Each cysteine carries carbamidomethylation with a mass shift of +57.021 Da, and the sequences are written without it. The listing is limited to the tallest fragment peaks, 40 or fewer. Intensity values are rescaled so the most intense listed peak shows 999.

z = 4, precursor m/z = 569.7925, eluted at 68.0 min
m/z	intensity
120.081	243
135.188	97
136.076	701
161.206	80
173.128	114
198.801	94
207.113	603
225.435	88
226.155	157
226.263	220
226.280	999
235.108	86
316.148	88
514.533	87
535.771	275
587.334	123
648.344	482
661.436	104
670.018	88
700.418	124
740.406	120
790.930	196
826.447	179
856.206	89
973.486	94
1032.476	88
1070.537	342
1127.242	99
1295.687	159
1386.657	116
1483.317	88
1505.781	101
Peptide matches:
* AYEGGFATALPKPHNLYEAAR [90%]
PTMs: none
Chemical formula: C104H154N28O30
Mass error: +1.0 ppm
Cleavages seen: 7 of 20
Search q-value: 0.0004
Protein's organism: Chlamydomonas reinhardtii
Neutral mass: 2275.141 Da
Residues whose order the peaks leave open: A1-Y2, E3-F6, A9-L10, P11-K12, H14-R21
Peak assignments:
m/z 120.081: imm(F)
m/z 136.076: imm(Y)
m/z 207.113: a2
m/z 226.155: int(PK)
m/z 235.108: b2
m/z 535.771: y9 2+
m/z 648.344: y11 2+
m/z 740.406: y13 2+
m/z 790.930: y14 2+
m/z 826.447: y15 2+
m/z 973.486: y8
m/z 1070.537: y9
m/z 1295.687: y11

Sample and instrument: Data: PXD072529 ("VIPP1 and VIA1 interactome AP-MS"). Species listed for the study: Synechocystis sp. PCC 6803 and Chlamydomonas reinhardtii. The study identifies interaction partners of the chloroplast protein VIA1 and the thylakoid remodelling factor VIPP1, using FLAG and anti-VIPP1 co-immunoprecipitation with mass spectrometry in Chlamydomonas reinhardtii under standard and high light, in wild type and via1 backgrounds, with bead-only or untagged controls. A FLAG IP of a tagged VIA1 ortholog in Synechocystis sp. PCC 6803 tests conservation. Sample conditions: extract: co-immunoprecipitation eluate, in-gel trypsin digest. Proteins were digested with trypsin. The spectra were recorded with HCD fragmentation.